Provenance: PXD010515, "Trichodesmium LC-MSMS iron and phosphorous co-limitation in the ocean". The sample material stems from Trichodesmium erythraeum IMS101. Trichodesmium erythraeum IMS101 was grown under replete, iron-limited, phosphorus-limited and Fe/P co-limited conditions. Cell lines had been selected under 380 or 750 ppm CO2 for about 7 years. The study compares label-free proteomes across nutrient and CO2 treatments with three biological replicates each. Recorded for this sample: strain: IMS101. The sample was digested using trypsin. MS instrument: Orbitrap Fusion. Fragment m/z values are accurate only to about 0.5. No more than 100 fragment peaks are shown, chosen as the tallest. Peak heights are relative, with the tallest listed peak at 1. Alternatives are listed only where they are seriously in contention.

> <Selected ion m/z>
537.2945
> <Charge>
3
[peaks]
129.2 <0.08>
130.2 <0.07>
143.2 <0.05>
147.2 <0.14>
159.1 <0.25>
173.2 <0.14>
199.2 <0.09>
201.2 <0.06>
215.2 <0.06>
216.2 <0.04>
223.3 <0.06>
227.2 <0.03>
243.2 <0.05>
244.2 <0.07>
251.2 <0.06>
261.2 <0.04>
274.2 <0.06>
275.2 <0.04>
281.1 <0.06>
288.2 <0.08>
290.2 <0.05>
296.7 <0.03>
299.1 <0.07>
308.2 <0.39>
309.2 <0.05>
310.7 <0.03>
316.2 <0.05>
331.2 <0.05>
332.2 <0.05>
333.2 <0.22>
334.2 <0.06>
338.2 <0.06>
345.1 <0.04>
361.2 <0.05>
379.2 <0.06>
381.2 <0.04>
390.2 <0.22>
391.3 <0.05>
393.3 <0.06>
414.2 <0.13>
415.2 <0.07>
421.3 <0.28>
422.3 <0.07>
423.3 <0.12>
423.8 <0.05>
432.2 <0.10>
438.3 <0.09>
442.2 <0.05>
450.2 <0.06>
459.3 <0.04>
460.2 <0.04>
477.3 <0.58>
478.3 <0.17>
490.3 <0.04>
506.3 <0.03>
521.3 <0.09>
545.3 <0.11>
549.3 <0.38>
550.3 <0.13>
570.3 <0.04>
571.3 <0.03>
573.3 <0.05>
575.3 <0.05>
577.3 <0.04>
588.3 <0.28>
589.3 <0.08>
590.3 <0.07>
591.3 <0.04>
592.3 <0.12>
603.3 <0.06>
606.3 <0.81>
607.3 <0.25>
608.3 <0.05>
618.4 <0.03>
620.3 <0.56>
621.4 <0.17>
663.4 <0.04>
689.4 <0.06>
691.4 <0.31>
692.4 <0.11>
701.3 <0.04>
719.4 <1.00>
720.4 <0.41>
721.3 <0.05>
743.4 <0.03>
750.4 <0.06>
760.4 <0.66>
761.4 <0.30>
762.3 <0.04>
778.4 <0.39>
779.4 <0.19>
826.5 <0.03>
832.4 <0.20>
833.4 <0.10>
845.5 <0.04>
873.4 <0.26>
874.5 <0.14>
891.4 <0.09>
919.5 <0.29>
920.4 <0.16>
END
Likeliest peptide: AVHIQAASLLESGWK
P(correct): 99%
Modified residues: none | Theoretical neutral mass: 1608.8624 Da | Share of listed intensity explained: 68% | Bonds covered: 12 of 14 | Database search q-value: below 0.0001 | Protein: Anion-transporting ATPase (Tery_0875, Q117P6) | Protein positions: 65-79
Ions assigned: 147.2 [y1+ +K] | 333.2 [y2+ +W] | 390.2 [y3+ +G] | 477.3 [y4+ +S] | 606.3 [y5+ +E] | 719.4 [y6+ +L] | 832.4 [y7+ +L] | 919.5 [y8+ +S] | 308.2 [b3+ +AVH] | 421.3 [b4+ +I] | 549.3 [b5+ +Q] | 620.3 [b6+ +A] | 691.4 [b7+ +A] | 778.4 [b8+ +S] | 891.4 [b9+ +L] | 316.2 [y2-NH3+] | 459.3 [y4-H2O+] | 588.3 [y5-H2O+] | 701.3 [y6-H2O+] | 290.2 [b3-H2O+] | 603.3 [b6-NH3+] | 760.4 [b8-H2O+] | 521.3 [a5+] | 592.3 [a6+] | 159.1 [W immonium] | 391.3 [y3+ isotope] | 422.3 [b4+ isotope] | 478.3 [y4+ isotope] | 550.3 [b5+ isotope] | 607.3 [y5+ isotope] | 621.4 [b6+ isotope] | 692.4 [b7+ isotope] | 761.4 [b8-H2O+ isotope] | 779.4 [b8+ isotope] | 833.4 [y7+ isotope] | 920.4 [y8+ isotope]